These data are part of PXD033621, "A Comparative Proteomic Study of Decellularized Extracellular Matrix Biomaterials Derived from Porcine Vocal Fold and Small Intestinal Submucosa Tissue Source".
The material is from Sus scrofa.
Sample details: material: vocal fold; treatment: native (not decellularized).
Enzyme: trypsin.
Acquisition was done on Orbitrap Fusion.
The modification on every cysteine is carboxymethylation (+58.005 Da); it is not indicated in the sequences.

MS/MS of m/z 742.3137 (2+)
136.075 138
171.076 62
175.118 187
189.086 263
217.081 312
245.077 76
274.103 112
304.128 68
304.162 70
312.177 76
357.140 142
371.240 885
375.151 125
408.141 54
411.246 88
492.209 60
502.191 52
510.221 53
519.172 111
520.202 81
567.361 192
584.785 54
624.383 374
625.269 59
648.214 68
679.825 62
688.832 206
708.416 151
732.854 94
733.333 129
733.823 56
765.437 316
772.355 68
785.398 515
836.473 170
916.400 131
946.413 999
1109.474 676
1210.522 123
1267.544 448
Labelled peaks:
| m/z | ion |
|---|---|
| 175.118 | y1 +R |
| 371.240 | y3 +PV |
| 567.361 | y5 +PV |
| 624.383 | y6 +G |
| 785.398 | y7 +C |
| 946.413 | y8 +C |
| 1109.474 | y9 +Y |
| 1210.522 | y10 +T |
| 1267.544 | y11 +G |
| 217.081 | b2 +SE |
| 274.103 | b3 +G |
| 375.151 | b4 +T |
| 625.269 | y11-H2O++ |
| 357.140 | b4-H2O |
| 520.202 | b5-H2O |
| 189.086 | a2 |
| 136.075 | immonium Y |
Rank 1: SEGTYCCGPVPVR
Chance of being right: 0.99
Other possibilities: none close
Modified residues: only the fixed ones | Matched intensity: 71% | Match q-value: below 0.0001